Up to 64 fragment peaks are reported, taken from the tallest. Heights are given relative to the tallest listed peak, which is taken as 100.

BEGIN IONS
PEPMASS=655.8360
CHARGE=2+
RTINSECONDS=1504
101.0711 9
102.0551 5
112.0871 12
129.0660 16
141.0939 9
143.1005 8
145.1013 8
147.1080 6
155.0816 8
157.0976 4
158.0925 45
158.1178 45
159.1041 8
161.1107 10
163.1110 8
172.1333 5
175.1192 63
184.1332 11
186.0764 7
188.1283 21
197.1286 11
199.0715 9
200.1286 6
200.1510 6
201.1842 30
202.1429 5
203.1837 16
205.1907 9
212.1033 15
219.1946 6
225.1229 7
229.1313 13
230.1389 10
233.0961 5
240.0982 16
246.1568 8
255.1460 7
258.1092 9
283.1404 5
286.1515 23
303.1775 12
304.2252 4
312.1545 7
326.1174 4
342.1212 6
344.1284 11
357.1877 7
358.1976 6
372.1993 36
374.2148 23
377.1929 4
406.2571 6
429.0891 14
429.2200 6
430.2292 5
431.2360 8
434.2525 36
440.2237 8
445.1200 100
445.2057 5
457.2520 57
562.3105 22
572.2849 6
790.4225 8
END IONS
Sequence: [iTRAQ8plex]-EQLDM[Oxidation]AGAR (confidence 0.99)
Mods: an iTRAQ 8-plex tag on the N-terminus and oxidation on M5
Calculated monoisotopic mass: 1309.6603 Da
Bonds covered: 7 of 8
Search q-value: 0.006
Observed mass: 1309.657 Da
Order not fixed by the main ion series: L3-D4
Peaks accounted for: 101.0711 is imm Q, 102.0551 is imm E, 112.0871 is imm R-NH3, 158.0925 is y1-NH3, 175.1192 is y1, 229.1313 is y2-NH3, 246.1568 is y2, 286.1515 is y3-NH3, 303.1775 is y3, 357.1877 is y4-NH3, 374.2148 is y4, 406.2571 is a1, 434.2525 is b1, 457.2520 is y5-CH4SO, 562.3105 is b2, 572.2849 is y6-CH4SO, 790.4225 is b4

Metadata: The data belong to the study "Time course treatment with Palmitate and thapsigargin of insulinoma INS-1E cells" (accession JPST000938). The sample was obtained from Rattus rattus. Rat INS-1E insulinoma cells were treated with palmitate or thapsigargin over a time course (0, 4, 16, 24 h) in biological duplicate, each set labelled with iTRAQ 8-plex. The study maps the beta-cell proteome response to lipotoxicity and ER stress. Experimental condition: material: INS-1E insulinoma cells; strain: INS-1E. Cleaved with trypsin. Fragment spectra were generated by HCD and measured on LTQ Orbitrap Velos.